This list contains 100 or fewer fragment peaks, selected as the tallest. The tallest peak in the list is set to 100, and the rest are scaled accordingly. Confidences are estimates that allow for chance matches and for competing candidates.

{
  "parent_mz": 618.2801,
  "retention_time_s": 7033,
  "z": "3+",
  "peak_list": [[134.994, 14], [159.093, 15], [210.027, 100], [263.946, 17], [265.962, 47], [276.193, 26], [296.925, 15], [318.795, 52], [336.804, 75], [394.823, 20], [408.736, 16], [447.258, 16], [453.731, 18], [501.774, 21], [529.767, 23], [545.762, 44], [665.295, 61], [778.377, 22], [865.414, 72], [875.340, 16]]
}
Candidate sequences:
* GPC[+57.0215]KEGDMLSLMETER (90%)
Mods: carbamidomethylation on C3 | Formula: C74H125N21O28S3 | Theoretical neutral mass: 1851.8165 Da | Precursor mass error: +1.1 ppm | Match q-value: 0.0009 | Stretches of unproven order: G1-M8, M12-R16
What each peak is:
665.295	y_5
778.377	y_6
865.414	y_7
875.340	b_8

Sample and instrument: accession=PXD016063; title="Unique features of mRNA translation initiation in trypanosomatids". The study's record names Leishmania tarentolae and Trypanosoma cruzi strain CL Brener. The protease here was trypsin. The mass spectrometer used for acquisition was Q Exactive.